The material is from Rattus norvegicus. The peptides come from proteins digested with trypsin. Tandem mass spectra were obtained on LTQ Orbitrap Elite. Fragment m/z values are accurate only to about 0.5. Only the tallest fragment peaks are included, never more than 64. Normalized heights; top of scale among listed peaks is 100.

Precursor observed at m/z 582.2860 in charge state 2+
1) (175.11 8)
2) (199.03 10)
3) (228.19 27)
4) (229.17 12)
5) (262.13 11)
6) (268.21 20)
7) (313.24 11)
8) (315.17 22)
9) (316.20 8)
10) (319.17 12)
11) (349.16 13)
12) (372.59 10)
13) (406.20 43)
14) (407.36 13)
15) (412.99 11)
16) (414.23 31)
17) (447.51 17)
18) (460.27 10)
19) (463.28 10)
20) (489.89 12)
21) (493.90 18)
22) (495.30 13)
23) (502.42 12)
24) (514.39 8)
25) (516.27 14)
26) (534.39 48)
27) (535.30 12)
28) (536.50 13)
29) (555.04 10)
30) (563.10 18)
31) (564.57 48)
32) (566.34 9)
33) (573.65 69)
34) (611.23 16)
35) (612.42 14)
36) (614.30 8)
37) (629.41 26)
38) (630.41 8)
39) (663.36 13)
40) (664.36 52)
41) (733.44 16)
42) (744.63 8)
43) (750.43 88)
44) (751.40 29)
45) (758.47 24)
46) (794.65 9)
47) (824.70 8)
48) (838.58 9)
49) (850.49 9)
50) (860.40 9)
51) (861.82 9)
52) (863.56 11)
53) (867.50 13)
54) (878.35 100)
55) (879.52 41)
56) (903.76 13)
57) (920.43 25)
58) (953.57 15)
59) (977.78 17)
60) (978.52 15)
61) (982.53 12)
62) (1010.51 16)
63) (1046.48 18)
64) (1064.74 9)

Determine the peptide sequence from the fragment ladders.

Precursor record: m/z 582.2860 | charge 2+ | neutral mass 1162.557 Da.

Here is the y series, read from the C-terminus and starting from water plus a proton (19.018):
y1 175.11: +156.09 = R
y2 262.13: +87.02 = S
y3 319.17: +57.04 = G
y4 406.20: +87.03 = S
y5 534.39: +128.19 = K/Q
y6 663.36: +128.97 = E
y7 750.43: +87.07 = S
y8 878.35: +127.92 = K/Q
y? 1064.74: +186.39 = tentatively W, or A + D, or E + G, or S + V, order unknown
Between the last y ion and the whole peptide (MH+): 98.82 = V

The b ions, taken from the N-terminus, build up from a proton (1.007):
b? 414.23: +413.22 = a gap, left open
b? 758.47: +344.24 = a gap, left open

Result: V[186.39](K/Q)SE(K/Q)SGSR, incomplete where a mass is shown.

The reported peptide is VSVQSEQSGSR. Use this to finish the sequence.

- SV: calculated 186.100, observed 186.39
Its calculated mass is 1162.558 Da, and the precursor gives 1162.557.

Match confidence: 0.99
Interpreted peaks: 175.11: y1, 262.13: y2, 319.17: y3, 406.20: y4, 534.39: y5, 663.36: y6, 750.43: y7, 878.35: y8, 1064.74: y10, 414.23: b4, 758.47: b7, 733.44: y7-NH3, 268.21: b3-H2O, 573.65: precursor-H2O²⁺, 407.36: y4 13C, 535.30: y5 13C, 751.40: y7 13C, 879.52: y8 13C